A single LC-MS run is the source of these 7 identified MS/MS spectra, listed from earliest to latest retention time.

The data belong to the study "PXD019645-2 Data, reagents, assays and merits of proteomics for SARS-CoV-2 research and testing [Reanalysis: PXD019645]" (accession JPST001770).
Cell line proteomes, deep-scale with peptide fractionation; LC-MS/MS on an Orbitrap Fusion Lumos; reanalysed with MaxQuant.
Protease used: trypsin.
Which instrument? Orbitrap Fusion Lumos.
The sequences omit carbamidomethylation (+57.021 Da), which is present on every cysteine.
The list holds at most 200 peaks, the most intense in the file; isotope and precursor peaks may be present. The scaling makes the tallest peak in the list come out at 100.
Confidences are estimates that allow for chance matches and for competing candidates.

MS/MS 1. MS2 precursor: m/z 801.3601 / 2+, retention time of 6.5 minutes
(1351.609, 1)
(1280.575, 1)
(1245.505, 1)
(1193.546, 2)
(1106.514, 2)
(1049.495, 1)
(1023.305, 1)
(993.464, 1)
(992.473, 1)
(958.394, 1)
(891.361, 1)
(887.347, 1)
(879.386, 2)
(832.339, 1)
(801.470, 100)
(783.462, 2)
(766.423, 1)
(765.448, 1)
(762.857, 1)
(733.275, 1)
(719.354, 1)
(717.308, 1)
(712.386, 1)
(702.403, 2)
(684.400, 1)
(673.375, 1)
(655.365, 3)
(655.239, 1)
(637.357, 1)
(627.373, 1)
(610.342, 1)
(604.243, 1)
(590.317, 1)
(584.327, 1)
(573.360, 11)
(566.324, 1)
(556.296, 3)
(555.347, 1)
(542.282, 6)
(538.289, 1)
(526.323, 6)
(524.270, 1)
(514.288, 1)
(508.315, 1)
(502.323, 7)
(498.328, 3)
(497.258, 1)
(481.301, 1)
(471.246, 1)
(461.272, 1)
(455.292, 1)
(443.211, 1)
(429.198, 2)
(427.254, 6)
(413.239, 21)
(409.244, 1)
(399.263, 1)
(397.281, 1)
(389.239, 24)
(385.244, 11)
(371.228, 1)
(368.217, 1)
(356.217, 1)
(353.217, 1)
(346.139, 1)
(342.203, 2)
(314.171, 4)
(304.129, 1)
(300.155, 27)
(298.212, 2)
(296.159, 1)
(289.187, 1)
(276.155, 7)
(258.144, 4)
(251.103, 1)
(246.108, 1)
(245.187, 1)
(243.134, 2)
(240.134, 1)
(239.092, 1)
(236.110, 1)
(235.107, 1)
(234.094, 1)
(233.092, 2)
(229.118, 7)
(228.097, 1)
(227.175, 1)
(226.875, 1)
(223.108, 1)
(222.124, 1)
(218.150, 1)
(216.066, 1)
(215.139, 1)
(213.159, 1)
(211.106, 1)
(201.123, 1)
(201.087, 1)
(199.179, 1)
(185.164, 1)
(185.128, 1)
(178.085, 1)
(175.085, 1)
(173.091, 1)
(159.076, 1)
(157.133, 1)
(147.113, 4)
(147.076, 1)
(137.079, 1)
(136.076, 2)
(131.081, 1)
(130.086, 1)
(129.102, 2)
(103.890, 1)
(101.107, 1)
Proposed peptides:
- YSASSGGLCEEATAAK (fairly confident, 90%)
Formula: C65H104N18O27S | Error: +1.1 ppm
Assignments: 101.107 [imm K], 129.102 [y1-H2O], 130.086 [y1-NH3], 136.076 [imm Y], 137.079 [imm Y M+1], 147.113 [y1], 201.123 [y2-NH3], 218.150 [y2], 223.108 [a2], 233.092 [b2-H2O], 234.094 [b2-H2O M+1], 251.103 [b2], 289.187 [y3], 304.129 [b3-H2O], 461.272 [y5], 590.317 [y6], 719.354 [y7], 879.386 [y8], 992.473 [y9], 1049.495 [y10], 1106.514 [y11], 1193.546 [y12], 1280.575 [y13], 1351.609 [y14]

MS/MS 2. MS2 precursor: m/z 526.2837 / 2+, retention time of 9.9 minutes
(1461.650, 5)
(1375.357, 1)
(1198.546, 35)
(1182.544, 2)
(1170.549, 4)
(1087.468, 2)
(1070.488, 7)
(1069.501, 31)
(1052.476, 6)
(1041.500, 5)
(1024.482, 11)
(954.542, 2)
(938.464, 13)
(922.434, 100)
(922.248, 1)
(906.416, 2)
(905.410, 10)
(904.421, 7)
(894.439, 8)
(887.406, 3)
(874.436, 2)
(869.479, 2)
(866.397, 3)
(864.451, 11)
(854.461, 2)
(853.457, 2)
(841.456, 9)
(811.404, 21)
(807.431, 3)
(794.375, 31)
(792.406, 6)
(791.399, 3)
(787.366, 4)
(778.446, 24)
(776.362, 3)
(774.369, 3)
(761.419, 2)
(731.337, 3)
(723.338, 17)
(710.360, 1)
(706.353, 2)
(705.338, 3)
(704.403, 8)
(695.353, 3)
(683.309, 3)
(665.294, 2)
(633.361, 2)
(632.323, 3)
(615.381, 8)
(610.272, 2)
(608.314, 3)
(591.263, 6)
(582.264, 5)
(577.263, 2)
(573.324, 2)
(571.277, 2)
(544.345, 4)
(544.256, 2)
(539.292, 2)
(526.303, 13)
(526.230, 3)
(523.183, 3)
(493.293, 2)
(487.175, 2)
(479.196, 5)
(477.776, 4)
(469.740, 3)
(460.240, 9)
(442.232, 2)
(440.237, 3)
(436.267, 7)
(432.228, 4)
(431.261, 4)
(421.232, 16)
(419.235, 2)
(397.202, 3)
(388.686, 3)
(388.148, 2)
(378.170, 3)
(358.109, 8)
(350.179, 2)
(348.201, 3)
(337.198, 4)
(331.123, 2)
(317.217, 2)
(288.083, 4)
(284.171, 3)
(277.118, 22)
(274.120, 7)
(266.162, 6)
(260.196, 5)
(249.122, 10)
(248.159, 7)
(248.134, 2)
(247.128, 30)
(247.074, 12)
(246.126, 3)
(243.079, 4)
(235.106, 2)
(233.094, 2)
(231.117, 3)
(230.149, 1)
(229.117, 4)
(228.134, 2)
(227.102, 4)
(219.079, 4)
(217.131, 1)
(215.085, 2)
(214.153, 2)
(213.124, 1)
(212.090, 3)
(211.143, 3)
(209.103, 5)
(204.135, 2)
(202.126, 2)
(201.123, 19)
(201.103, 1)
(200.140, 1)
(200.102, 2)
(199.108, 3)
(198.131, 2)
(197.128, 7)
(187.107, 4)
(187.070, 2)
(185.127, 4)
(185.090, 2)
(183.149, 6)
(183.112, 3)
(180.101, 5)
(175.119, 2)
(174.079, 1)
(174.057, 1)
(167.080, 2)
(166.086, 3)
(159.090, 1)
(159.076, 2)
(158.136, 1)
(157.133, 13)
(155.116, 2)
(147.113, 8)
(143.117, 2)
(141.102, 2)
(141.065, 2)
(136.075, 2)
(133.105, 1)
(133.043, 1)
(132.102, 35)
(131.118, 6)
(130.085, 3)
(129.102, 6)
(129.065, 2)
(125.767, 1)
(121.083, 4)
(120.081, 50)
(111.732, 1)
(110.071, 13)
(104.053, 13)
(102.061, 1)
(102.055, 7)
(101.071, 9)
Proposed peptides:
- ICYAINLGK (fairly confident, 90%)
Formula: C47H78N12O13S | Error: -0.3 ppm
Assignments: 129.102 [y1-H2O], 130.085 [y1-NH3], 133.043 [imm C(cam)], 136.075 [imm Y], 147.113 [y1], 187.107 [y2-NH3], 204.135 [y2], 246.126 [a2], 274.120 [b2], 317.217 [y3], 431.261 [y4], 469.740 [y8(2+)], 544.345 [y5], 615.381 [y6], 761.419 [y7-NH3], 778.446 [y7]
Likely interfering peptide: KHAVGDDAQFEMDI/3 at m/z 525.91, with 132.102 [y1], 247.128 [y2], 266.162 [b2], 337.198 [b3], 378.170 [y3], 436.267 [b4], 608.314 [b6], 723.338 [b7], 794.375 [b8], 922.434 [b9], 1069.501 [b10], 1198.546 [b11]

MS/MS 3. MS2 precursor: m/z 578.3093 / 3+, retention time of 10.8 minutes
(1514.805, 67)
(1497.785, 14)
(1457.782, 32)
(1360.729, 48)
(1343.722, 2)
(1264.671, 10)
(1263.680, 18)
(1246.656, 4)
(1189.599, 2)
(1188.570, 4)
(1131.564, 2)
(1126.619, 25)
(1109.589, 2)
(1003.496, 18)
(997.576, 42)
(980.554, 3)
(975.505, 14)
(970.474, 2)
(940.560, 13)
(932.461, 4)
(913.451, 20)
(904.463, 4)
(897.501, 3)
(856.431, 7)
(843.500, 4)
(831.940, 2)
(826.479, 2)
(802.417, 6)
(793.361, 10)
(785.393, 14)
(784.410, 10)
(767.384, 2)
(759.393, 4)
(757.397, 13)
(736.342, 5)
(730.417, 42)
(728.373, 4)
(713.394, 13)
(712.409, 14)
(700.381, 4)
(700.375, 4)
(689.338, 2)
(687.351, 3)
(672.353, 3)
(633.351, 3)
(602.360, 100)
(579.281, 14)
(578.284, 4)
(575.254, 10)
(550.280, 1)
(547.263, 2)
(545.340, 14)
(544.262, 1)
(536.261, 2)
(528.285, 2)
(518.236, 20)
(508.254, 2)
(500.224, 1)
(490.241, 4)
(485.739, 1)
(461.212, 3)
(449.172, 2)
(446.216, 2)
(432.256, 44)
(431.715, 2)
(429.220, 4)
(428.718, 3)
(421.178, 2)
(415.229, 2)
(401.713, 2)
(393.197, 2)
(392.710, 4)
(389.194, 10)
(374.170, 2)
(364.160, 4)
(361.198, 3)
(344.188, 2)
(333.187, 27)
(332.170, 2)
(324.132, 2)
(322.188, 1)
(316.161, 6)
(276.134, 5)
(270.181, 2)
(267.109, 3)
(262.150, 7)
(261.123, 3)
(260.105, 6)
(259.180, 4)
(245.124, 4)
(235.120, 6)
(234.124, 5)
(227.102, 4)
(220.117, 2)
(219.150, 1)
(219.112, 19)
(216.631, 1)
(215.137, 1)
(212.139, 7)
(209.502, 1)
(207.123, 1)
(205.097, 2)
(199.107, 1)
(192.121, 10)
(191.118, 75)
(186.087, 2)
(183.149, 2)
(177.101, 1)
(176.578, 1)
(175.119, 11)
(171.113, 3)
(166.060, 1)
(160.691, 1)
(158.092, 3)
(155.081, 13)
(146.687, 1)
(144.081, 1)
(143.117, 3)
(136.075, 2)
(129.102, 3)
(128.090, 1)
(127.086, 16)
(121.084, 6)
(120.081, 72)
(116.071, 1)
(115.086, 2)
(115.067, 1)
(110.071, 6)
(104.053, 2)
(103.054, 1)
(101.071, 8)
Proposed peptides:
- AFGPPHEGPLQGLVASR (confident, 99%)
Formula: C78H121N23O22 | Error: +0.2 ppm
Assignments: 101.071 [imm Q], 110.071 [imm H], 120.081 [imm F], 121.084 [imm F M+1], 127.086 [internal GP-CO], 128.090 [internal GP-CO M+1], 143.117 [internal GL-CO], 155.081 [internal GP], 158.092 [y1-NH3], 171.113 [internal GL], 175.119 [y1], 177.101 [internal FG-CO], 186.087 [internal QG], 191.118 [a2], 192.121 [a2 M+1], 205.097 [internal FG], 207.123 [internal PH-CO], 216.631 [y4(2+)], 219.112 [b2], 220.117 [b2 M+1], 235.120 [internal PH], 245.124 [y2-NH3], 262.150 [y2], 267.109 [internal HE], 270.181 [internal GLV], 276.134 [b3], 316.161 [y3-NH3], 324.132 [internal HEG], 332.170 [internal PPH], 333.187 [y3], 364.160 [internal PHE], 389.194 [internal GPPH], 415.229 [y4-NH3], 432.256 [y4], 461.212 [internal PPHE], 518.236 [internal PPHEG], 545.340 [y5], 602.360 [y6], 672.353 [y13-NH3(2+)], 712.409 [y7-H2O], 713.394 [y7-NH3], 730.417 [y7], 736.342 [b7], 793.361 [b8], 826.479 [y8-NH3], 843.500 [y8], 940.560 [y9], 975.505 [a10], 980.554 [y10-NH3], 997.576 [y10], 1003.496 [b10], 1109.589 [y11-NH3], 1126.619 [y11], 1131.564 [b11], 1188.570 [b12], 1246.656 [y12-NH3], 1263.680 [y12], 1360.729 [y13], 1457.782 [y14], 1497.785 [y15-NH3], 1514.805 [y15]

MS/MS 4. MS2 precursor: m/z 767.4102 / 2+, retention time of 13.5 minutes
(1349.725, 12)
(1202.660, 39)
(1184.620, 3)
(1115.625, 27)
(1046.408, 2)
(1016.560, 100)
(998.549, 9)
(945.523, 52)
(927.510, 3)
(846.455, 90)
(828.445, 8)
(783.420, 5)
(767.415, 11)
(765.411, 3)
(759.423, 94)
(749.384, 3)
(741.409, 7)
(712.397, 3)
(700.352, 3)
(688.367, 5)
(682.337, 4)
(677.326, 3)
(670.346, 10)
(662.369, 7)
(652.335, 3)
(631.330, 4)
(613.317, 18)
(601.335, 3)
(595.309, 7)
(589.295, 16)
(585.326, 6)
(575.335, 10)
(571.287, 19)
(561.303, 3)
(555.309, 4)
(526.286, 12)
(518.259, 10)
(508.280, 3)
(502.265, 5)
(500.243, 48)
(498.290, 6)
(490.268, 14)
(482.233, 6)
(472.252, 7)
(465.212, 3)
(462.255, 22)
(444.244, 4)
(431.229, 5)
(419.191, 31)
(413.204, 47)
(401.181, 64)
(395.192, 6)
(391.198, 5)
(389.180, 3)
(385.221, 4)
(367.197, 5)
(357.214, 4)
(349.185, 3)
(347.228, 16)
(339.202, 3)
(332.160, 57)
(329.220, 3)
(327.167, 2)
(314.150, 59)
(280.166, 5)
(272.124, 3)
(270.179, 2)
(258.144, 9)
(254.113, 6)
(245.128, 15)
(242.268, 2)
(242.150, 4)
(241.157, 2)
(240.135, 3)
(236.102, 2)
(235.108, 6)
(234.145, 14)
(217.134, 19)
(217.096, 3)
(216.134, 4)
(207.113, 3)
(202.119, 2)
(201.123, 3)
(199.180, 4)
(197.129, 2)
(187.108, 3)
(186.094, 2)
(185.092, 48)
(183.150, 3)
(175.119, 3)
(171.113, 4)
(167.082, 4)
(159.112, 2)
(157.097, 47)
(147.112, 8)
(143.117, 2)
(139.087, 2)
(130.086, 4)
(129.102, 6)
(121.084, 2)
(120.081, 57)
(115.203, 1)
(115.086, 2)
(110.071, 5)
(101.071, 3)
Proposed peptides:
- SPFSVAVSPSLDLSK (confident, 99%)
Formula: C69H112N16O23 | Error: -1.8 ppm
Assignments: 120.081 [imm F], 121.084 [imm F M+1], 129.102 [y1-H2O], 130.086 [y1-NH3], 143.117 [internal VA-CO], 147.112 [y1], 157.097 [a2], 159.112 [internal SV-CO], 167.082 [b2-H2O], 171.113 [internal VA], 185.092 [b2], 186.094 [b2 M+1], 187.108 [internal SV], 201.123 [internal SL], 207.113 [internal FS-CO], 216.134 [y2-H2O], 217.096 [internal FS-H2O], 217.134 [internal PF-CO], 234.145 [y2], 235.108 [internal FS], 240.135 [internal SVA-H2O], 245.128 [internal PF], 254.113 [internal SPS-H2O], 258.144 [internal SVA], 270.179 [internal VAV], 272.124 [internal SPS], 314.150 [b3-H2O], 329.220 [y3-H2O], 332.160 [b3], 347.228 [y3], 357.214 [internal SVAV], 391.198 [a4], 401.181 [b4-H2O], 413.204 [internal PSLD], 419.191 [b4], 431.229 [internal PFSV], 444.244 [y4-H2O], 462.255 [y4], 490.268 [a5], 502.265 [internal PFSVA], 518.259 [b5], 526.286 [internal PSLDL], 561.303 [a6], 571.287 [b6-H2O], 575.335 [y5], 589.295 [b6], 601.335 [internal PFSVAV], 613.317 [internal PSLDLS], 662.369 [y6], 688.367 [b7], 741.409 [y7-H2O], 759.423 [y7], 767.415 [parent(2+)], 828.445 [y8-H2O], 846.455 [y8], 927.510 [y9-H2O], 945.523 [y9], 998.549 [y10-H2O], 1016.560 [y10], 1115.625 [y11], 1202.660 [y12], 1349.725 [y13]

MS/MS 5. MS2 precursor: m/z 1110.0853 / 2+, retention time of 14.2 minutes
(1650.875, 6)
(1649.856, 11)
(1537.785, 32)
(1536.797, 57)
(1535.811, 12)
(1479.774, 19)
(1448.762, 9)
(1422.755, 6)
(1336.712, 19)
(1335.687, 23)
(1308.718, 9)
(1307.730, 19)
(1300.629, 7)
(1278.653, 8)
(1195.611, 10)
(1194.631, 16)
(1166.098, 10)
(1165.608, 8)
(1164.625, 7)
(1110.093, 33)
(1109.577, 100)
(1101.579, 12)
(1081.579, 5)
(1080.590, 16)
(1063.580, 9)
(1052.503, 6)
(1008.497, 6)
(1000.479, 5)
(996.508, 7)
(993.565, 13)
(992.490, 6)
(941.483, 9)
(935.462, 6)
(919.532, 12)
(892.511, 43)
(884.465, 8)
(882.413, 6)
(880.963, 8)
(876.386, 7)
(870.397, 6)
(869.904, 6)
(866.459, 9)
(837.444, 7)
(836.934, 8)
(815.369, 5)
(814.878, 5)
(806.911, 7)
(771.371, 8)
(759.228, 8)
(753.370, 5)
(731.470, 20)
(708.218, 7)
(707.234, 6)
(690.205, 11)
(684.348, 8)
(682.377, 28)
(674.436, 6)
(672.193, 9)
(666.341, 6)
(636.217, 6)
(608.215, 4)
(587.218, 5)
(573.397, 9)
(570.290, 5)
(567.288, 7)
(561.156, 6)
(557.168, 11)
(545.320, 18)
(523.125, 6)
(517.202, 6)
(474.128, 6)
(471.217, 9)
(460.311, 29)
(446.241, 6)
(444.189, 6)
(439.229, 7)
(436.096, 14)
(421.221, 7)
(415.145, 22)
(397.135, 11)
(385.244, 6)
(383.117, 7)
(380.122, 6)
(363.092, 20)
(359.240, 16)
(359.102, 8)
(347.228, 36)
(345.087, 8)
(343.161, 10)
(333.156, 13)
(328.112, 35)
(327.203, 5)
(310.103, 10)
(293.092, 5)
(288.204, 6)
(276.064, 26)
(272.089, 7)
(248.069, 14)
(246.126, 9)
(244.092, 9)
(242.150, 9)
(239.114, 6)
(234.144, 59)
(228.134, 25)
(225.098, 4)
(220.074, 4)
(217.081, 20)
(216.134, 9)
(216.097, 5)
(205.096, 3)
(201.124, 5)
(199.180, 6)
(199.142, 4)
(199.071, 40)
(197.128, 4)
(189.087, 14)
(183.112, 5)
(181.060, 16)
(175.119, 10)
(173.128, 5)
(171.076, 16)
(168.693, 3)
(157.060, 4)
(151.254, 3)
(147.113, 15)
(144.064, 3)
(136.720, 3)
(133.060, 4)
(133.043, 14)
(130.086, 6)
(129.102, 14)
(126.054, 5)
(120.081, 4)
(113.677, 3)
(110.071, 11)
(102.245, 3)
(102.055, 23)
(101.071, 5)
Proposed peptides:
- GAVVDQLGGDLNSTPLHWAIR (confident, 99%)
Formula: C98H155N29O30 | Error: +3.0 ppm
Assignments: 101.071 [a2], 110.071 [imm H], 175.119 [y1], 228.134 [b3], 288.204 [y2], 327.203 [b4], 343.161 [internal VDQ], 359.240 [y3], 545.320 [y4], 570.290 [b6], 666.341 [b7-NH3], 682.377 [y5], 880.963 [y16-NH3(2+)], 892.511 [y7], 993.565 [y8], 996.508 [y18(2+)], 1008.497 [b11-NH3], 1063.580 [y9-NH3], 1080.590 [y9], 1081.579 [y20(2+)], 1101.579 [parent-NH3(2+)], 1194.631 [y10], 1307.730 [y11], 1422.755 [y12], 1479.774 [y13], 1536.797 [y14], 1649.856 [y15]

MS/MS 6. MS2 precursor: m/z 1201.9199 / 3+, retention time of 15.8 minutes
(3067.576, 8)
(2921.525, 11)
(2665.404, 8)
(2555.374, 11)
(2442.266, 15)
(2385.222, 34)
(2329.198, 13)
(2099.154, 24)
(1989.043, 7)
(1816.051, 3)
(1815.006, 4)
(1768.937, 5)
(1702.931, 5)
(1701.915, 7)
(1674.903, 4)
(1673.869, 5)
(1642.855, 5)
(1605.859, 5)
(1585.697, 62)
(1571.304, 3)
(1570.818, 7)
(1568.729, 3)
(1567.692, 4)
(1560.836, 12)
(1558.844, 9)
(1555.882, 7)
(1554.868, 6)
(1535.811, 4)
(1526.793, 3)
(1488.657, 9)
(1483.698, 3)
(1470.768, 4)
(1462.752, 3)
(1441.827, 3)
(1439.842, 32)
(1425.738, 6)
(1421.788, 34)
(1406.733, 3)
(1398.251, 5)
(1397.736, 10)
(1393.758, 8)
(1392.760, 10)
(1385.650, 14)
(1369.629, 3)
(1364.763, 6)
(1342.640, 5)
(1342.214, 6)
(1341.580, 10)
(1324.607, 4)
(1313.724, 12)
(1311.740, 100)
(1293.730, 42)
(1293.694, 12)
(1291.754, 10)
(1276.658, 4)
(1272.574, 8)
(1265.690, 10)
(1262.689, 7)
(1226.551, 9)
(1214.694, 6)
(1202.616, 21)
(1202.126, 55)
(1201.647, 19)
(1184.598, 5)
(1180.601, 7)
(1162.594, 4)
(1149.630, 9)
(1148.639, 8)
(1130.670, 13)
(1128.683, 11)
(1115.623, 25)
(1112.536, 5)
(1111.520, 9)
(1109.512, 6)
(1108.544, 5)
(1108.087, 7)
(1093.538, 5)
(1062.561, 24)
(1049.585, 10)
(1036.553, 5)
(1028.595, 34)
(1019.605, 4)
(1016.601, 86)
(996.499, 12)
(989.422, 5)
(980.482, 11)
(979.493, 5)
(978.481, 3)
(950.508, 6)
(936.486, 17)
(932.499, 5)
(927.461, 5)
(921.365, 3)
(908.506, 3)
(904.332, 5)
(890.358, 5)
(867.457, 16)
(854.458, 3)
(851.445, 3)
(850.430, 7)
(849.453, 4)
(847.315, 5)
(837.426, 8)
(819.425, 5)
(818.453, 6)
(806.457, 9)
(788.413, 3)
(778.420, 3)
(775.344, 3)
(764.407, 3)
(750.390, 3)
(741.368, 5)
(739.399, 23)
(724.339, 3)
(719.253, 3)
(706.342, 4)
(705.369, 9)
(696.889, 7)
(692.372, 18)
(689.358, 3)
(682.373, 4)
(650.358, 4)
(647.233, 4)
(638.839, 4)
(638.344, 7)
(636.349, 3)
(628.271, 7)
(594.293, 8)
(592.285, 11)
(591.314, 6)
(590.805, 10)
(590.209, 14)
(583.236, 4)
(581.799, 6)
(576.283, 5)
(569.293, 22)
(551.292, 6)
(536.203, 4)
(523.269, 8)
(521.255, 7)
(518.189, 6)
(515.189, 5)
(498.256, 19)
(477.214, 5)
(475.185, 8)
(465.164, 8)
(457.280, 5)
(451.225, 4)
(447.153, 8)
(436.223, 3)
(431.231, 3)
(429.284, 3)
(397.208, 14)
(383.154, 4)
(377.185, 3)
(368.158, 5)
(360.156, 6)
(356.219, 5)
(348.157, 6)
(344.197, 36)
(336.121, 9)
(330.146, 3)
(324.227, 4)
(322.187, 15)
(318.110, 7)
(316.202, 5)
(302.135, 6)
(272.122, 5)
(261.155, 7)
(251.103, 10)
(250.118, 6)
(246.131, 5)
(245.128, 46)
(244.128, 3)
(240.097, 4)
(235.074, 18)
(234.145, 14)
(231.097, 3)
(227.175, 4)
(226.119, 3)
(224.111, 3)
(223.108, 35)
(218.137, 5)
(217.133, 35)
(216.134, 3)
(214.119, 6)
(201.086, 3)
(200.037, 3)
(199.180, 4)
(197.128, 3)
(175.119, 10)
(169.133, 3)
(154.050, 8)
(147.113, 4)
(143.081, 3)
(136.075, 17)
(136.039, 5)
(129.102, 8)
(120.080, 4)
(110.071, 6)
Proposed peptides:
- SYPFVLSANLHGGSLVVNYPFDDDEQGLATYSK (fairly confident, 90%)
Formula: C164H239N39O53 | Error: +4.8 ppm
Assignments: 110.071 [imm H], 120.080 [imm F], 129.102 [y1-H2O], 136.075 [imm Y], 147.113 [y1], 216.134 [y2-H2O], 223.108 [a2], 224.111 [a2 M+1], 234.145 [y2], 251.103 [b2], 330.146 [b3-H2O], 344.197 [internal PFV], 348.157 [b3], 360.156 [internal PFD], 397.208 [y3], 457.280 [internal PFVL], 475.185 [internal PFDD], 477.214 [b4-H2O], 498.256 [y4], 569.293 [y5], 576.283 [b5-H2O], 590.209 [internal PFDDD], 594.293 [b5], 682.373 [y6], 719.253 [internal PFDDDE], 739.399 [y7], 849.453 [y8-H2O], 850.430 [y8-NH3], 867.457 [y8], 978.481 [y9-H2O], 979.493 [b9], 996.499 [y9], 1111.520 [y10], 1226.551 [y11], 1341.580 [y12], 1488.657 [y13], 1567.692 [y14-H2O], 1585.697 [y14], 1642.855 [b16]

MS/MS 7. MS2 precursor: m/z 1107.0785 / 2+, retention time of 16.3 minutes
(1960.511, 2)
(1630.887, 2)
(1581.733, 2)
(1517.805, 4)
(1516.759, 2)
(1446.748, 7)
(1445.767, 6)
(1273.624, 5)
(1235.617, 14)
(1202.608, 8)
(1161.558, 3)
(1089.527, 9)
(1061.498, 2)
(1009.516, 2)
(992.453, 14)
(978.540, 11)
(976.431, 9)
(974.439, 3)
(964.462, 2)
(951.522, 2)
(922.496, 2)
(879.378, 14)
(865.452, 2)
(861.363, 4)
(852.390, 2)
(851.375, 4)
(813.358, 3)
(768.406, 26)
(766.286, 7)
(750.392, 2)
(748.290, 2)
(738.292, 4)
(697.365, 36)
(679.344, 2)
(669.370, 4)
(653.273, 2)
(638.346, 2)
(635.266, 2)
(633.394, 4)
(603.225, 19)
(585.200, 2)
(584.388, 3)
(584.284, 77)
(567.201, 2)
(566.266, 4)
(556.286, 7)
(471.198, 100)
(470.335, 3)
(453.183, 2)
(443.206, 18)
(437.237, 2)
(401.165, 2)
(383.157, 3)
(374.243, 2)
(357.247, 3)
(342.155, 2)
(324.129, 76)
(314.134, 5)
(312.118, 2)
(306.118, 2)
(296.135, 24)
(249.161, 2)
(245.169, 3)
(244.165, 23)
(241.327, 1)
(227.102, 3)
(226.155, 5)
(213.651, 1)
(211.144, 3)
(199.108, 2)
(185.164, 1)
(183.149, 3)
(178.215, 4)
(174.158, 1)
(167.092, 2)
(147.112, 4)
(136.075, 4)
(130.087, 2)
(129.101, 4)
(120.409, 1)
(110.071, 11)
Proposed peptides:
- (ac)-SGHFLLAPIPESSSDYLLPK (confident, 99%)
Formula: C103H157N23O31 | Error: +0.4 ppm
Assignments: 110.071 [imm H], 129.101 [y1-H2O], 130.087 [y1-NH3], 136.075 [imm Y], 147.112 [y1], 183.149 [internal PI-CO], 199.108 [internal PE-CO], 211.144 [internal PI], 226.155 [y2-H2O], 227.102 [internal PE], 244.165 [y2], 245.169 [y2 M+1], 296.135 [a3], 306.118 [b3-H2O], 314.134 [internal PES], 324.129 [b3], 342.155 [internal GHF], 357.247 [y3], 374.243 [internal FLL], 401.165 [internal PESS], 437.237 [internal PIPE], 443.206 [a4], 453.183 [b4-H2O], 470.335 [y4], 471.198 [b4], 556.286 [a5], 566.266 [b5-H2O], 584.284 [b5], 603.225 [internal PESSSD], 633.394 [y5], 669.370 [a6], 679.344 [b6-H2O], 697.365 [b6], 750.392 [b7-H2O], 768.406 [b7], 865.452 [b8], 922.496 [y8], 978.540 [b9], 1009.516 [y9], 1235.617 [y11], 1445.767 [y13], 1516.759 [y14]